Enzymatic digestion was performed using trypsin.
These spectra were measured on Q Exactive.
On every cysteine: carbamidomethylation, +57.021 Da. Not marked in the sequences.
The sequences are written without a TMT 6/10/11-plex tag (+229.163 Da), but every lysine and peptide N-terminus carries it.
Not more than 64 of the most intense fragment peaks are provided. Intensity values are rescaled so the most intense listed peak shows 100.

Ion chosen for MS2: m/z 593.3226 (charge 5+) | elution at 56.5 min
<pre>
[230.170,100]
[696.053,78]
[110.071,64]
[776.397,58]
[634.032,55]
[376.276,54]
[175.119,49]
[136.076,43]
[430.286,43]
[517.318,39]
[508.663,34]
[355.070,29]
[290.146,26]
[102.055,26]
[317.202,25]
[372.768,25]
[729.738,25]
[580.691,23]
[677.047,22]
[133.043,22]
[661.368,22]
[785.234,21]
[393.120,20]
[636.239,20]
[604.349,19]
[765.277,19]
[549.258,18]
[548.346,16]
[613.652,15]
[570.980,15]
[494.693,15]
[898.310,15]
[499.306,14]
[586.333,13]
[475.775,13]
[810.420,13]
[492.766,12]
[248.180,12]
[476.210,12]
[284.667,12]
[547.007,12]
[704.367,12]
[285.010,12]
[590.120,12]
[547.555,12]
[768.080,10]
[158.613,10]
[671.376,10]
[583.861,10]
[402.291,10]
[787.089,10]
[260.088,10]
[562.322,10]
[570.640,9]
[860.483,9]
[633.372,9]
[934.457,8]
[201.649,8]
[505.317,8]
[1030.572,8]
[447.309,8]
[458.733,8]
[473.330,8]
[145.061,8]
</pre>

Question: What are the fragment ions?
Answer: 175.119 is y1 +R, 372.768 is y4^2+ +VKL, 548.346 is y7^2+ +HVD, 583.861 is y8^2+ +A, 508.663 is y9^3+ +K, 547.007 is y10^3+ +D, 580.691 is y11^3+ +T, 634.032 is y12^3+ +C, 677.047 is y13^3+ +E, 696.053 is y14^3+ +G, 729.738 is y15^3+ +T, 768.080 is y16^3+ +D, 787.089 is y17^3+ +G, 317.202 is b1 +S, 430.286 is b2 +L, 517.318 is b3 +S, 604.349 is b4 +S, 661.368 is b5 +G, 776.397 is b6 +D, 499.306 is b3-18, 586.333 is b4-18, 402.291 is a2, 633.372 is a5, 145.061 is internal-SG, 260.088 is internal-SGD, 102.055 is immonium E, 110.071 is immonium H, 133.043 is immonium C(cam), 230.170 is whole tag

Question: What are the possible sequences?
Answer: {"SLSSGDTGECTDKAHVDVKLR": 0.99}

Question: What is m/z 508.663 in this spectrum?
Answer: Peak at m/z 508.663, assigned y9^3+: the last 9 residues (KAHVDVKLR), charge 3+.

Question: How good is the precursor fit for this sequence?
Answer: The calculated m/z comes out at 593.3232, for an error of -1.1 ppm.